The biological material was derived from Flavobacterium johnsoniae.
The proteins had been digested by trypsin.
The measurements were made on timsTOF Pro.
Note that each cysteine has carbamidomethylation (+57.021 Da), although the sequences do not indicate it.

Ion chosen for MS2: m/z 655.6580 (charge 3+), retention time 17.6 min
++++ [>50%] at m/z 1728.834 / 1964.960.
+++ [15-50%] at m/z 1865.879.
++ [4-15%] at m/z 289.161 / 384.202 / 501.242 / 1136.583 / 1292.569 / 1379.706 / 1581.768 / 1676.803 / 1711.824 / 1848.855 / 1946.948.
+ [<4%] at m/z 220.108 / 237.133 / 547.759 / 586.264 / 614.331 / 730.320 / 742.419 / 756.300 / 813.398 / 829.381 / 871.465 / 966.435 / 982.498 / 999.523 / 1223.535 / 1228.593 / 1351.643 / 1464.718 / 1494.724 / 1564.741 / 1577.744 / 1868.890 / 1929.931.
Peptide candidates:
1. VHFSDGSVHQEKLPDNR: 0.99
Elemental formula: C84H129N27O28
Calculated monoisotopic mass: 1963.9500 Da
Mass error: +1.1 ppm
Explained intensity: 92%
Backbone bonds with an ion: 13 of 16
Protein match: DUF3570 domain-containing protein (SAMN05444388_12510, A0A1M5W928)
Protein positions: 237-253
Order not shown by the fragments: G6-S7, P14-D15, N16-R17
Explained peaks:
237.133 → b(2)+
289.161 → y(2)+
384.202 → b(3)+
501.242 → y(4)+
547.759 → b(10)++
586.264 → b(5)+
614.331 → y(5)+
730.320 → b(7)+
742.419 → y(6)+
829.381 → b(8)+
871.465 → y(7)+
966.435 → b(9)+
982.498 → y(8)-NH3+
999.523 → y(8)+
1136.583 → y(9)+
1223.535 → b(11)+
1351.643 → b(12)+
1379.706 → y(12)+
1464.718 → b(13)+
1494.724 → y(13)+
1564.741 → y(14)-NH3+
1581.768 → y(14)+
1676.803 → b(15)+
1711.824 → y(15)-NH3+
1728.834 → y(15)+
1848.855 → y(16)-NH3+
1865.879 → y(16)+
1964.960 → p+